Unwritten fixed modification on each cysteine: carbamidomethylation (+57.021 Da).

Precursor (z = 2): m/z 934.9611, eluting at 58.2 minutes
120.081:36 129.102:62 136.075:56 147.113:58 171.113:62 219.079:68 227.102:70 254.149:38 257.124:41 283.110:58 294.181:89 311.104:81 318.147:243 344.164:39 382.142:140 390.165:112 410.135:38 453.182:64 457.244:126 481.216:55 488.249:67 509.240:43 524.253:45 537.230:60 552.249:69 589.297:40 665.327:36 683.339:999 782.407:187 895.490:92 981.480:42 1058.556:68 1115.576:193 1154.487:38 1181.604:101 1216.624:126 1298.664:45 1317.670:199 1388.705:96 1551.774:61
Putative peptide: VAM(ox)YATTGYIVPEYFK, probability 0.99
PTMs: oxidation on M3
Chemical formula: C89H129N17O25S
Error: +0.5 ppm
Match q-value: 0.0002
Residues the ladder does not order: V1-A2, P12-E13
Fragment assignments:
120.081  immonium F
129.102  y1-H2O
136.075  immonium Y
147.113  y1
171.113  b2
219.079  internal AM(ox)
227.102  internal PE
254.149  b3-CH4SO
283.110  internal M(ox)Y-CO
294.181  y2
311.104  internal M(ox)Y
318.147  b3
382.142  internal AM(ox)Y
390.165  internal PEY
453.182  internal AM(ox)YA
457.244  y3
481.216  b4
488.249  b5-CH4SO
524.253  a5
537.230  internal PEYF
552.249  b5
589.297  b6-CH4SO
665.327  y5-H2O
683.339  y5
782.407  y6
895.490  y7
1058.556  y8
1115.576  y9
1216.624  y10
1317.670  y11
1388.705  y12
1551.774  y13

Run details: The protease here was trypsin. Spectra were acquired by HCD fragmentation.